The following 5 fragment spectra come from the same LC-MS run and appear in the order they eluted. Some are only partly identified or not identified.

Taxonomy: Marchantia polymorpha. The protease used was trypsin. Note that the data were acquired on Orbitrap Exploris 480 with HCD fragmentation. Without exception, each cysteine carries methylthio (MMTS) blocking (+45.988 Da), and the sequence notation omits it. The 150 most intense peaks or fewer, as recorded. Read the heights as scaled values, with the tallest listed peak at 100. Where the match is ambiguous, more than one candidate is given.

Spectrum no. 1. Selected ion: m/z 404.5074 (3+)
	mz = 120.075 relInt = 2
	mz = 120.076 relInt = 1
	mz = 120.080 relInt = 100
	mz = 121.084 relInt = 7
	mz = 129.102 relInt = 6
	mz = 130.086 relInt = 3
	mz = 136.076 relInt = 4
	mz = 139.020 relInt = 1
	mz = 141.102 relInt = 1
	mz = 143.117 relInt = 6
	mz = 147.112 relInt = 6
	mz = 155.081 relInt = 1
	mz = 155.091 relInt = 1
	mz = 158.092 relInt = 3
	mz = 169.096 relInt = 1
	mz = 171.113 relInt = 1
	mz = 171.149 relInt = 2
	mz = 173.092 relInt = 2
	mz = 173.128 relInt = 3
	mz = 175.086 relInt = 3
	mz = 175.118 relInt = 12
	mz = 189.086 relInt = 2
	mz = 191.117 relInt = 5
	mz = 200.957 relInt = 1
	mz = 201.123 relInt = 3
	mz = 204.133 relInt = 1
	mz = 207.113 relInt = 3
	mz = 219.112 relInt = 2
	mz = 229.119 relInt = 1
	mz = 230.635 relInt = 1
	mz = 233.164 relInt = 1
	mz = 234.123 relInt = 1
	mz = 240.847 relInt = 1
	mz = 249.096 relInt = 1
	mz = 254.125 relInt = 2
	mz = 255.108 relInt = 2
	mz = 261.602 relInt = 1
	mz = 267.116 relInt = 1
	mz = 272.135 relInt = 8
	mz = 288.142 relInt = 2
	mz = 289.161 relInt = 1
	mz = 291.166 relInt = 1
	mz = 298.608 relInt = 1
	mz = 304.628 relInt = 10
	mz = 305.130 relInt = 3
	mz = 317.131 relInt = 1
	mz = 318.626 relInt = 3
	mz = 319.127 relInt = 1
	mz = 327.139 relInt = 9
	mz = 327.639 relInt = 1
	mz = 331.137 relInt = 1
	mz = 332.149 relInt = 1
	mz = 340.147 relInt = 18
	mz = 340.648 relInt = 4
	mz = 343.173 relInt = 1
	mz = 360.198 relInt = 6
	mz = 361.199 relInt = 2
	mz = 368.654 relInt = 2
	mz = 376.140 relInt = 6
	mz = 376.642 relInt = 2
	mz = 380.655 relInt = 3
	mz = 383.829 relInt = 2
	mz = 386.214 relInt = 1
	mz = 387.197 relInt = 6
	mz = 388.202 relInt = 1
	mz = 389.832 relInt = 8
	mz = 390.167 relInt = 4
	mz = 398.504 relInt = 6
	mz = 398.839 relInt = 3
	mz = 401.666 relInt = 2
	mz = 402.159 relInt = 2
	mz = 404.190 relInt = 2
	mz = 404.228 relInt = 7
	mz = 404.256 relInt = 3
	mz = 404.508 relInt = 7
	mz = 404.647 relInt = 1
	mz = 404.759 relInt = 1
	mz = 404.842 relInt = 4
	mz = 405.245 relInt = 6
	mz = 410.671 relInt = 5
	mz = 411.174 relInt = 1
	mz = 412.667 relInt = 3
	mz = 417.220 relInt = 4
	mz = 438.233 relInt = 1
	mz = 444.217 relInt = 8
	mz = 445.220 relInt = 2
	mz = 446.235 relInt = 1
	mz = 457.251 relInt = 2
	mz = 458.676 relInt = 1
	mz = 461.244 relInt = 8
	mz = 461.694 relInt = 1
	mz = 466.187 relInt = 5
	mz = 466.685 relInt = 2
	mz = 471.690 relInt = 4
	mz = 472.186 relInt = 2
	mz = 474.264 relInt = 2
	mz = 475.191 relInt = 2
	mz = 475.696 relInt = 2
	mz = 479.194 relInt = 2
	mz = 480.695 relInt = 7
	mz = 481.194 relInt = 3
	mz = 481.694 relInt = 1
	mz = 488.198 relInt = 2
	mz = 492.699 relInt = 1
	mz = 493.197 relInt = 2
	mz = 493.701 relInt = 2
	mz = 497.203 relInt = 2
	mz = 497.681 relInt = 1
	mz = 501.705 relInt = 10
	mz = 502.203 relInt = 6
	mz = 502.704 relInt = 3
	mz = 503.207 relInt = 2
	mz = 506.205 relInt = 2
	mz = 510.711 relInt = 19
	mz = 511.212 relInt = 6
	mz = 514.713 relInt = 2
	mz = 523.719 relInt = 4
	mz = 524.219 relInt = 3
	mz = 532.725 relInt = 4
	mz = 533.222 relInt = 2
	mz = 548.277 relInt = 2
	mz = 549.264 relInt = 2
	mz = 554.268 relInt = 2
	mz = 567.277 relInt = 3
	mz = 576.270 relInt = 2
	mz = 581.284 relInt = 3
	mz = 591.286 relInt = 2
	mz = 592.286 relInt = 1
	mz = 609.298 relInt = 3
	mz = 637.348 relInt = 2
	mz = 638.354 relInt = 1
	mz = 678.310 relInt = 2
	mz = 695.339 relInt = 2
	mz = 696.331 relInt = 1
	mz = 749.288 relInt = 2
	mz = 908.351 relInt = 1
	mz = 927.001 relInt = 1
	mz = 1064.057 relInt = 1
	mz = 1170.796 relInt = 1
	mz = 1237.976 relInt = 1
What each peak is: no assignments
Best candidate: no confident match

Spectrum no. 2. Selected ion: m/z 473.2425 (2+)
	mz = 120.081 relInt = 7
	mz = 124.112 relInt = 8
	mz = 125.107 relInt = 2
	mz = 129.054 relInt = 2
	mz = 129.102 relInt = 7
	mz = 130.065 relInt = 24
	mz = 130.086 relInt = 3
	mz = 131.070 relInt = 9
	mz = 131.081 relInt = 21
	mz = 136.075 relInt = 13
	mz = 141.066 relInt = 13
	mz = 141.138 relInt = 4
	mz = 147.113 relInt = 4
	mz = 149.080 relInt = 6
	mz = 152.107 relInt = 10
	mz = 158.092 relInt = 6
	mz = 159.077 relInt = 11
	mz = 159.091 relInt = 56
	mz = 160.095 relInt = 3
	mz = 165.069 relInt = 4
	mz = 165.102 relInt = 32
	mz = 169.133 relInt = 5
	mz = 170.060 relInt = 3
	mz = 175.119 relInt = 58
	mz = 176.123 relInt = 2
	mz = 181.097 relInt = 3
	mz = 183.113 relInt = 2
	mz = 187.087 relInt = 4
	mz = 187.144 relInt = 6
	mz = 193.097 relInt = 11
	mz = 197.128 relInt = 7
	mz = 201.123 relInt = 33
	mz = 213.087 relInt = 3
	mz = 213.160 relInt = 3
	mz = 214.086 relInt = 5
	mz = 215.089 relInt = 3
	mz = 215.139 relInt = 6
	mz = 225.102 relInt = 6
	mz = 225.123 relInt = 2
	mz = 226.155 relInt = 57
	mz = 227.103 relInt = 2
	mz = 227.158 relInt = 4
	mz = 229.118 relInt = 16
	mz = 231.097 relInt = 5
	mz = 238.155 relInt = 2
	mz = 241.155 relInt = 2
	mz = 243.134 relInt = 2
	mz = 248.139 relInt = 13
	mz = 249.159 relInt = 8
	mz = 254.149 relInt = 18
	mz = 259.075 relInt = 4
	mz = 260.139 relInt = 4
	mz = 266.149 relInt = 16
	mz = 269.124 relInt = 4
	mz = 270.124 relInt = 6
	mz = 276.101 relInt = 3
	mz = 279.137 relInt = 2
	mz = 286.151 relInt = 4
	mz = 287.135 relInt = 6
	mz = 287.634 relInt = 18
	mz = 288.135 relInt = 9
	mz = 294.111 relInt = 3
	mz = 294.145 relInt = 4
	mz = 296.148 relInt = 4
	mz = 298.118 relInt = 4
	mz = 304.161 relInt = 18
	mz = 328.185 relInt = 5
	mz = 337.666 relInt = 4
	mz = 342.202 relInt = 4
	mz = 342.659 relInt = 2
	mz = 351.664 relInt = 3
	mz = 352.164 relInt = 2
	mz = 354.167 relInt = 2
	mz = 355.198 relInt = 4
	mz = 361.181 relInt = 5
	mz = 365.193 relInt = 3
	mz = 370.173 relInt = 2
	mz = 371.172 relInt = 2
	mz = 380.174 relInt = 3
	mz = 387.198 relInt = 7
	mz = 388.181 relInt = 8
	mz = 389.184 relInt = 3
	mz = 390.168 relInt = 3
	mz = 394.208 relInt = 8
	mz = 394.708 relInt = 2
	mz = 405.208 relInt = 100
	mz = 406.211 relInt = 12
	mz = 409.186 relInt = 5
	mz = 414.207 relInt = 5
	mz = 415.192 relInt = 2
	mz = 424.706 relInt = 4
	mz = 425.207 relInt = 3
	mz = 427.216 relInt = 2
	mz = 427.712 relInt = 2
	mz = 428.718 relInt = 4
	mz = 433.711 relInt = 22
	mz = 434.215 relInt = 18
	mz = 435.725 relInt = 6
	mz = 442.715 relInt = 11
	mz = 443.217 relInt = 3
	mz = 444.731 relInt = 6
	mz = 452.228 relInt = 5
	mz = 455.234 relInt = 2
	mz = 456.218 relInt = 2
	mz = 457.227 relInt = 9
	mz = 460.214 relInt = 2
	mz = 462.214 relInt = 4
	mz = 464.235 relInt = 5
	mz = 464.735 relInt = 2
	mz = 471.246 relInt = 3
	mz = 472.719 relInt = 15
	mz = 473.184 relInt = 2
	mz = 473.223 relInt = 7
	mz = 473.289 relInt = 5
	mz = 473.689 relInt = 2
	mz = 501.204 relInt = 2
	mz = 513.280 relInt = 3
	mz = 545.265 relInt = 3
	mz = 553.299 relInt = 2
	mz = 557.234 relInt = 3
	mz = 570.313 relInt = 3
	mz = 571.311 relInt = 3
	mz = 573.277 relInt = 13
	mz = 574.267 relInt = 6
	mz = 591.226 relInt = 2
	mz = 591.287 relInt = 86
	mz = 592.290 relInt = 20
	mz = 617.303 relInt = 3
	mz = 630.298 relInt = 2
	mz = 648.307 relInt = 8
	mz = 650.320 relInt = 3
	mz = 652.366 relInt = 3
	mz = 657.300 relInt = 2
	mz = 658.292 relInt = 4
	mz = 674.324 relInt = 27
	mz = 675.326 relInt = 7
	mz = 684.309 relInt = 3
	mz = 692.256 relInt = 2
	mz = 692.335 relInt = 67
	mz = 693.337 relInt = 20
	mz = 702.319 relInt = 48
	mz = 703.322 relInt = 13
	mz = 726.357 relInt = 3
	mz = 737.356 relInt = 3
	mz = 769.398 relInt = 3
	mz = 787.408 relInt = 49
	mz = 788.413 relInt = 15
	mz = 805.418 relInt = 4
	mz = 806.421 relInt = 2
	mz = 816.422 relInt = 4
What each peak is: 175.119 is y1 +R, 304.161 is y2 +E, 405.208 is y3 +T, 591.287 is y4 +W, 296.148 is y4^2, 674.324 is y5 +T(-18.01), 337.666 is y5^2, 787.408 is y6 +L, 394.208 is y6^2, 444.731 is y7^2 +T, 159.077 is b2 +GT, 355.198 is b4 +LT(-18.01), 158.092 is y1-NH3, 286.151 is y2-H2O, 287.135 is y2-NH3, 387.198 is y3-H2O, 388.181 is y3-NH3, 573.277 is y4-H2O, 574.267 is y4-NH3, 287.634 is y4-NH3^2, 657.300 is y5-NH3, 769.398 is y6-H2O, 435.725 is y7-H2O^2, 141.066 is b2-H2O, 254.149 is b3-H2O, 131.081 is a2, 464.235 is precursor-H2O^2, 169.133 is int LT(-18.01)-CO, 187.144 is int TL-CO, 197.128 is int LT(-18.01), 213.087 is int TE-H2O, 215.139 is int TL, 231.097 is int TE, 260.139 is int WT-CO, 270.124 is int T(-18.01)W, 288.135 is int WT, 371.172 is int T(-18.01)WT, 159.091 is Imm-W, 160.095 is Imm-W 13C, 176.123 is y1 13C, 389.184 is y3-NH3 13C, 394.708 is y6^2 13C, 406.211 is y3 13C, 464.735 is precursor-H2O^2 13C, 592.290 is y4 13C, 675.326 is y5 13C, 788.413 is y6 13C
Best candidate: GTLT(-18.01)WTER
Confidence in the match: highly likely
Mods: dehydration on T4
Formula: C42H64N12O13
Order taken from the database: none

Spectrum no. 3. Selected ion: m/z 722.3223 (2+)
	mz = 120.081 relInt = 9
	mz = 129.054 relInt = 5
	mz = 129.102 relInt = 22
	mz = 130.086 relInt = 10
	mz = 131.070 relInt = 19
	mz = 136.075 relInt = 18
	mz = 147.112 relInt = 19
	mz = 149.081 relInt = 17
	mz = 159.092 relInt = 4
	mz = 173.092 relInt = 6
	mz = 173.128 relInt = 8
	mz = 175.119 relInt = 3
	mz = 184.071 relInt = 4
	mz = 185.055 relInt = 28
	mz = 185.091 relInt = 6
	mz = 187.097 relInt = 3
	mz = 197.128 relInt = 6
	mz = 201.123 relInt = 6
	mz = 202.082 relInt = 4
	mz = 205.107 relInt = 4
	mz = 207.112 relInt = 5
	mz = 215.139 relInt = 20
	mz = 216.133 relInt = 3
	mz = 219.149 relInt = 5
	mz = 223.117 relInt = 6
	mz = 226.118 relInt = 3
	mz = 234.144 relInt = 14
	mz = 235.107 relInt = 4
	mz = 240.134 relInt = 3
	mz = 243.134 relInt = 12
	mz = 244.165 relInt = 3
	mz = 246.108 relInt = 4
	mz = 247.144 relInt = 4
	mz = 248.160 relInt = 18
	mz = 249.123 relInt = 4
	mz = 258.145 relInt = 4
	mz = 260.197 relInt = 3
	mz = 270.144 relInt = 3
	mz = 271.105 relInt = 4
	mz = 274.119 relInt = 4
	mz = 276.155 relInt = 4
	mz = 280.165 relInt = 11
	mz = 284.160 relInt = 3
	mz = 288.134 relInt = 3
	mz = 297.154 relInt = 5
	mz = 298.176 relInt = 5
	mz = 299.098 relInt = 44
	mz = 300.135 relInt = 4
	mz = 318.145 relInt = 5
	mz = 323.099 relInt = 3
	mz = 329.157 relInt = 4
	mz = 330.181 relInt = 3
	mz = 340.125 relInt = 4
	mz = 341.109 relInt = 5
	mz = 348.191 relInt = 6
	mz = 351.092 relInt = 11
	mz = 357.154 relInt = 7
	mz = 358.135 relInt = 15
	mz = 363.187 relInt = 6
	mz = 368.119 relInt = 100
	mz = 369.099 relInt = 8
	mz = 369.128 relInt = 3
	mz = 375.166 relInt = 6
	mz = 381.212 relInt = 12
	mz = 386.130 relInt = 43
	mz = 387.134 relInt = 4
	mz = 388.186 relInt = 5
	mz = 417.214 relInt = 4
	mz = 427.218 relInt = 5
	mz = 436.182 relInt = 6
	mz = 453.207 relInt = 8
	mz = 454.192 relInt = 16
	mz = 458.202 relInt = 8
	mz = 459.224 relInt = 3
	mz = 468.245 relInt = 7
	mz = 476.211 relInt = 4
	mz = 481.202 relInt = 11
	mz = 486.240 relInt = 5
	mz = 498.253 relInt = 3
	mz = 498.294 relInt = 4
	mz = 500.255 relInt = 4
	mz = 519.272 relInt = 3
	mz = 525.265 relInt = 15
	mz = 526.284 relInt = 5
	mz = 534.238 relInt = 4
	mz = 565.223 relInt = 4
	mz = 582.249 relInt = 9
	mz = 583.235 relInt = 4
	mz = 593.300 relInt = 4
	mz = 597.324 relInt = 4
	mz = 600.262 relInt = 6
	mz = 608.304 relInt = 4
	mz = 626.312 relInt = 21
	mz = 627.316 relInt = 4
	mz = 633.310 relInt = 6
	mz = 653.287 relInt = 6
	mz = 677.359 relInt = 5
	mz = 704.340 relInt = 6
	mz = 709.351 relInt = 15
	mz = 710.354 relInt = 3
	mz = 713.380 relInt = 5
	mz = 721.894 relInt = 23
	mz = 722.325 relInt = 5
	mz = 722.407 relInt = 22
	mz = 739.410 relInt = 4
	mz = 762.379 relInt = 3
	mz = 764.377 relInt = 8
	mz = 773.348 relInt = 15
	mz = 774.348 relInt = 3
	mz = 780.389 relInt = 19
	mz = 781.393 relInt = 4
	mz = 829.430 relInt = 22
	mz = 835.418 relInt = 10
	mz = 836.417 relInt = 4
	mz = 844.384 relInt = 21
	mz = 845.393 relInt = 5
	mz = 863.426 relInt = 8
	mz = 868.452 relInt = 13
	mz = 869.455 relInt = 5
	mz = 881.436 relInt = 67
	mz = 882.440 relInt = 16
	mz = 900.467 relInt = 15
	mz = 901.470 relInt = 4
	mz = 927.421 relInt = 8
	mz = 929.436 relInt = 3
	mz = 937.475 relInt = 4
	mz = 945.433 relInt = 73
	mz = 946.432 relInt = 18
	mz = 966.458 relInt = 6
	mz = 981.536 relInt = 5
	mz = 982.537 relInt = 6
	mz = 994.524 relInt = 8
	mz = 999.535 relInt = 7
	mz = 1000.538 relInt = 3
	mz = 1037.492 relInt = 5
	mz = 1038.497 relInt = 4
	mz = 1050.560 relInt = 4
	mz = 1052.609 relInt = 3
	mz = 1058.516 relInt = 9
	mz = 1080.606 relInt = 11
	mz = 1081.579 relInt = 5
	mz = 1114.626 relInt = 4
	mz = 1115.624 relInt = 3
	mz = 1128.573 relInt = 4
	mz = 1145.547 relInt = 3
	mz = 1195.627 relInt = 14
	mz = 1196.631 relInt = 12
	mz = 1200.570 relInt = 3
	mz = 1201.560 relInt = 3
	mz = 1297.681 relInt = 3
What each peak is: 147.112 is y1 +K, 234.144 is y2 +S, 381.212 is y3 +F, 468.245 is y4 +S, 525.265 is y5 +G, 626.312 is y6 +T, 773.348 is y7 +M(+15.99), 844.384 is y8 +A, 945.433 is y9 +T, 1058.516 is y10 +I, 1145.547 is y11 +S, 202.082 is b2 +SN, 299.098 is b3 +N(-17.03), 386.130 is b4 +S, 600.262 is b6 +IT, 129.102 is y1-H2O, 130.086 is y1-NH3, 216.133 is y2-H2O, 608.304 is y6-H2O, 709.351 is y7-CH4SO, 780.389 is y8-CH4SO, 881.436 is y9-CH4SO, 927.421 is y9-H2O, 994.524 is y10-CH4SO, 184.071 is b2-H2O, 185.055 is b2-NH3, 368.119 is b4-H2O, 369.099 is b4-NH3, 481.202 is b5-H2O, 582.249 is b6-H2O, 583.235 is b6-NH3, 653.287 is b7-H2O, 271.105 is a3, 358.135 is a4, 722.325 is precursor^2, 173.092 is int TA, 173.128 is int SI-CO, 197.128 is int IT-H2O, 201.123 is int SI, 207.112 is int SF-CO, 215.139 is int IT, 235.107 is int SF, 246.108 is int TGS, 120.081 is Imm-F, 387.134 is b4 13C, 627.316 is y6 13C, 710.354 is y7-CH4SO 13C, 774.348 is y7 13C, 781.393 is y8-CH4SO 13C, 845.393 is y8 13C, 882.440 is y9-CH4SO 13C, 946.432 is y9 13C
Best candidate: SNN(-17.03)SITAM(+15.99)TGSFSK
Confidence in the match: more likely than not

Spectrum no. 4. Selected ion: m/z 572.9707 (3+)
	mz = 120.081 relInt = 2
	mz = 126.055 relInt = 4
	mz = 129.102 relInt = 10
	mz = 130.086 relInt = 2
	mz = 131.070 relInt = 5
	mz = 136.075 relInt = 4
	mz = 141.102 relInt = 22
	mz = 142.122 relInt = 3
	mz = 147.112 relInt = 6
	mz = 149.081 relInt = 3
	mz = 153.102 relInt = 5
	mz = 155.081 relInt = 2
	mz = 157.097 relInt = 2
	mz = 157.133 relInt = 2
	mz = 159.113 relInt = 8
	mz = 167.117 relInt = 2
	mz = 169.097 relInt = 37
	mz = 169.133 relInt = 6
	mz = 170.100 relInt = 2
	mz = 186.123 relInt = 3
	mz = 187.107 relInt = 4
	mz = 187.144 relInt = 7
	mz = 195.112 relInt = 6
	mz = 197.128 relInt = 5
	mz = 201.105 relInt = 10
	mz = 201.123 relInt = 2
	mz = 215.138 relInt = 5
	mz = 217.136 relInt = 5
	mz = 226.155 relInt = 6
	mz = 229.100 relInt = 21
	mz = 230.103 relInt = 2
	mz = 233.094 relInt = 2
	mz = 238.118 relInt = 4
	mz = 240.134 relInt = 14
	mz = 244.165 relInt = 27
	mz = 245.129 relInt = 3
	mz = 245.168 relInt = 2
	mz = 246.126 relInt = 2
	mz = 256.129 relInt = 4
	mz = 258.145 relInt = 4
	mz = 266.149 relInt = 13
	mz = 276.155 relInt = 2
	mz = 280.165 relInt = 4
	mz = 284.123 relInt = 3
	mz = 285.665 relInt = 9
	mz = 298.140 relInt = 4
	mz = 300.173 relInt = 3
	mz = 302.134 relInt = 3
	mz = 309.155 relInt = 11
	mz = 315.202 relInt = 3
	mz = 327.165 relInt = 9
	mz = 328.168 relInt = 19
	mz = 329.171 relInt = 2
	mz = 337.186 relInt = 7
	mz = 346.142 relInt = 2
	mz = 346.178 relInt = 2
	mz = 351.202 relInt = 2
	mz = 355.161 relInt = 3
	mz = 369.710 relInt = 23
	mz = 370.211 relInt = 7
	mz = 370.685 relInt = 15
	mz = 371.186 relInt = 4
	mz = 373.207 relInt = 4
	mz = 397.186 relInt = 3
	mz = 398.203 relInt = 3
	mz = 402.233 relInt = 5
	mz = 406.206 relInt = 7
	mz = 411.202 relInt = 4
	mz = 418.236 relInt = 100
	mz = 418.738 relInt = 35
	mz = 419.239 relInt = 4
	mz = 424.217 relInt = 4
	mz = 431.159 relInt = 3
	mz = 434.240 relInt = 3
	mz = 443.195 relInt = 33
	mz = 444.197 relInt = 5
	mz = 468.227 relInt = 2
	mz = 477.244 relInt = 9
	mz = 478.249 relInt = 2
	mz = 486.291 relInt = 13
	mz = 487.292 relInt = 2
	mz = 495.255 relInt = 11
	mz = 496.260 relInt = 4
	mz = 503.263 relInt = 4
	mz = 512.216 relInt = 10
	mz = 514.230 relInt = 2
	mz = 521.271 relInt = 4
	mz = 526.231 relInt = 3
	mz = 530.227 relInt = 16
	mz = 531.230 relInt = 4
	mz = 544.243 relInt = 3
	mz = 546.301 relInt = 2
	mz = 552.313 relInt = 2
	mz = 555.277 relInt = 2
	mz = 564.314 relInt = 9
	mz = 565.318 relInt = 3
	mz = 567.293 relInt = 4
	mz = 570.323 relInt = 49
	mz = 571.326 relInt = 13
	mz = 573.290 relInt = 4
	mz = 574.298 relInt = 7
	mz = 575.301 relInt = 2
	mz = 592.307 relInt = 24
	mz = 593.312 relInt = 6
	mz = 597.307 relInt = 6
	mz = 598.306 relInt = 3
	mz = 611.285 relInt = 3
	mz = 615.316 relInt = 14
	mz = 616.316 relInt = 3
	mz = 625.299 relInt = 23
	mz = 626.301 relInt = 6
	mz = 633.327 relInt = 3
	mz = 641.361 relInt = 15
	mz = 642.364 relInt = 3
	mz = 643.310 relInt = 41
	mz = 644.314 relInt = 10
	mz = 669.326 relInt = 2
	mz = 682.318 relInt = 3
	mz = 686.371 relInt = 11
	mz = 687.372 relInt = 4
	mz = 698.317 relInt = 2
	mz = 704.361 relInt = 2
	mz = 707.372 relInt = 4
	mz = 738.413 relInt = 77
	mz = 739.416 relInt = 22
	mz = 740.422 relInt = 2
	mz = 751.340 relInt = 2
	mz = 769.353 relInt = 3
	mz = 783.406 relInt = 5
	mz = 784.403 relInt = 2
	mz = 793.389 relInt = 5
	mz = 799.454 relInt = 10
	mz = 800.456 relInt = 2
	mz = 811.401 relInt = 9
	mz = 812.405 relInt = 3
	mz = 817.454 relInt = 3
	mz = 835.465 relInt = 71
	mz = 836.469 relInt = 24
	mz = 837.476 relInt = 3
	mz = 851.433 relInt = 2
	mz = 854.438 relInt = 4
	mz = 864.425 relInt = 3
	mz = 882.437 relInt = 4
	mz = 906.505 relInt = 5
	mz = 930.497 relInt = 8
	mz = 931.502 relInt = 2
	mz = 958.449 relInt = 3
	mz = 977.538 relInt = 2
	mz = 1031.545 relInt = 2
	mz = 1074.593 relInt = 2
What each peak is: 147.112 is y1 +K, 244.165 is y2 +P, 315.202 is y3 +A, 402.233 is y4 +S, 570.323 is y6 +PA, 285.665 is y6^2, 641.361 is y7 +A, 738.413 is y8 +P, 369.710 is y8^2, 835.465 is y9 +P, 418.236 is y9^2, 906.505 is y10 +A, 977.538 is y11 +A, 1074.593 is y12 +P, 229.100 is b2 +PM, 328.168 is b3 +V, 443.195 is b4 +D, 530.227 is b5 +S, 643.310 is b6 +L, 811.401 is b8 +PA, 882.437 is b9 +A, 129.102 is y1-H2O, 130.086 is y1-NH3, 226.155 is y2-H2O, 552.313 is y6-H2O, 817.454 is y9-H2O, 686.371 is y15-H2O^2, 512.216 is b5-H2O, 625.299 is b6-H2O, 793.389 is b8-H2O, 864.425 is b9-H2O, 201.105 is a2, 300.173 is a3, 615.316 is a6, 783.406 is a8, 854.438 is a9, 567.293 is precursor-NH3^3, 141.102 is int PA-CO, 167.117 is int PP-CO, 169.097 is int PA, 195.112 is int PP, 201.123 is int SL, 238.118 is int PAS-H2O, 240.134 is int PAA, 256.129 is int PAS, 266.149 is int APP, 284.123 is int VDS-H2O, 302.134 is int VDS, 327.165 is int APAS, 337.186 is int PAAP, 346.142 is int MVD, 424.217 is int PAPAS, 434.240 is int PAAPP, 495.255 is int PAPASA, 521.271 is int PPAPAS, 170.100 is int PA 13C, 230.103 is b2 13C, 245.168 is y2 13C, 329.171 is b3 13C, 370.211 is y8^2 13C, 418.738 is y9^2 13C, 419.239 is y9^2 13C2, 444.197 is b4 13C, 496.260 is int PAPASA 13C, 531.230 is b5 13C, 571.326 is y6 13C, 616.316 is a6 13C, 626.301 is b6-H2O 13C, 642.364 is y7 13C, 644.314 is b6 13C, 739.416 is y8 13C, 740.422 is y8 13C2, 784.403 is a8 13C, 812.405 is b8 13C, 836.469 is y9 13C, 837.476 is y9 13C2
Best candidate: PMVDSLPAAPPAPASAPK
Confidence in the match: almost certain
Mods: none
Formula: C77H125N19O23S
Species: Marchantia polymorpha
Order taken from the database: P1-M2, P13-A14

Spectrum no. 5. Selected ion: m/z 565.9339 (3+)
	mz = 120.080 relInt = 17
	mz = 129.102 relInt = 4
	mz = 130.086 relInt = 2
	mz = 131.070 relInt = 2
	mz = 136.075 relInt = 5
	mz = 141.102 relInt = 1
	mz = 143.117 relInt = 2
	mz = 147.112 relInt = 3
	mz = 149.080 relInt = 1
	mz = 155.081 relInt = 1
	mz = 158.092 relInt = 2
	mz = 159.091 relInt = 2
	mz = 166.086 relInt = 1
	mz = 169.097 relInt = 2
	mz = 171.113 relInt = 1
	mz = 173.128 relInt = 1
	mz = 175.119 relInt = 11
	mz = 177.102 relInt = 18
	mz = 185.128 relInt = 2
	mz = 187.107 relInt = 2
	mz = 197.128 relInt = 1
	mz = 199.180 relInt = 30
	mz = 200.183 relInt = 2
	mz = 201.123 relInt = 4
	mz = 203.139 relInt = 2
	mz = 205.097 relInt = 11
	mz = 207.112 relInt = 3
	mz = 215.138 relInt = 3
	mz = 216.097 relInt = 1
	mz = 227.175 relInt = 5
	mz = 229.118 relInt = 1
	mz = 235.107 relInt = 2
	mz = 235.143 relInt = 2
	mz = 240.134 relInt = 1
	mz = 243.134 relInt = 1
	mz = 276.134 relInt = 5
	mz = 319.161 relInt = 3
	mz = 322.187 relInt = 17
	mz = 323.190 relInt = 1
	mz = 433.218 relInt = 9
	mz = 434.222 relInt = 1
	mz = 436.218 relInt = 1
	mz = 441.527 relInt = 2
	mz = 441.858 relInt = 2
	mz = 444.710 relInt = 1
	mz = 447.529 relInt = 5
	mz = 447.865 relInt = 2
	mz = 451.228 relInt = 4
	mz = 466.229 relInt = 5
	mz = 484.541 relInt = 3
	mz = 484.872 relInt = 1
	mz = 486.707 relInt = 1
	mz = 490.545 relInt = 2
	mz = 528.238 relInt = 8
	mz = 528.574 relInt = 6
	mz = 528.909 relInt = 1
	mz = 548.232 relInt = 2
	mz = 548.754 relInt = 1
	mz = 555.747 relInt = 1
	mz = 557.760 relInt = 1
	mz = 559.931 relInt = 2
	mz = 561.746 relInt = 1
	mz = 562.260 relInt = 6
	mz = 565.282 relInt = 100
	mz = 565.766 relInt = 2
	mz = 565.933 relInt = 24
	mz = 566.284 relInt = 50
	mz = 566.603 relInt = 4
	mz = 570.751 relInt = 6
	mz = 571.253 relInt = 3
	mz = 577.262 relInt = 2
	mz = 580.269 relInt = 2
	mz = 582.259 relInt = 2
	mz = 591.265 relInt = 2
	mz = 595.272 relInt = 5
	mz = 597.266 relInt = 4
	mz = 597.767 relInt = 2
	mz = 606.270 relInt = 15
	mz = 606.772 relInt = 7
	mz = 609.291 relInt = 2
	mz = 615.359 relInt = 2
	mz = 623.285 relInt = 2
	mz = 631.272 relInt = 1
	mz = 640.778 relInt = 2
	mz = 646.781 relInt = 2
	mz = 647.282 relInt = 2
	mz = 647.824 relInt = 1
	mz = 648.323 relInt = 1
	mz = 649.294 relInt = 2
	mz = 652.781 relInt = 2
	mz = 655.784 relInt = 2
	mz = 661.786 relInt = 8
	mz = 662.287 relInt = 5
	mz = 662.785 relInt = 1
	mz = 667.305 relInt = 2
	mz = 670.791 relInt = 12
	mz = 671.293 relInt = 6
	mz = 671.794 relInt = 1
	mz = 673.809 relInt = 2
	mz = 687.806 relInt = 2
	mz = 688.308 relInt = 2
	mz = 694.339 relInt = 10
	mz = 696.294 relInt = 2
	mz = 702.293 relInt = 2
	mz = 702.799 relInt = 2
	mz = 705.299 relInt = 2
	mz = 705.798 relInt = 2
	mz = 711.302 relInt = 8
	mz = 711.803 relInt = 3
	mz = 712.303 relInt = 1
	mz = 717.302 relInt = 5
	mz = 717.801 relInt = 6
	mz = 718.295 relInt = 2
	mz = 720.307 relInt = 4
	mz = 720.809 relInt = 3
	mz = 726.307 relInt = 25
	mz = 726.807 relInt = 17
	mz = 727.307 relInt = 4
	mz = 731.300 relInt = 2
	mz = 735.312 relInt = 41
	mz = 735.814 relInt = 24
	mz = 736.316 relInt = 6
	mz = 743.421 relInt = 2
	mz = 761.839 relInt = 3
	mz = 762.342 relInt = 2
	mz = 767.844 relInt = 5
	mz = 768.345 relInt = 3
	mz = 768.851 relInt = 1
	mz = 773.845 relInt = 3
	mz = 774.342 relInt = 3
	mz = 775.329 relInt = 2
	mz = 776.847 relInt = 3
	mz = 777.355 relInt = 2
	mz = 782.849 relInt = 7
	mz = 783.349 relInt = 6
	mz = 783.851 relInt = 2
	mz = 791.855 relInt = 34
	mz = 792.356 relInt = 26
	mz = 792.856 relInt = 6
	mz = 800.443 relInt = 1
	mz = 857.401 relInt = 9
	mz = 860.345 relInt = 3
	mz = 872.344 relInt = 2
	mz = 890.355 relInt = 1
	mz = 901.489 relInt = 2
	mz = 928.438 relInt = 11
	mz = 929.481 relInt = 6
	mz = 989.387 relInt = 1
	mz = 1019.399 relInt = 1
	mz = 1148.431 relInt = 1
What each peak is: no assignments
Best candidate: unassigned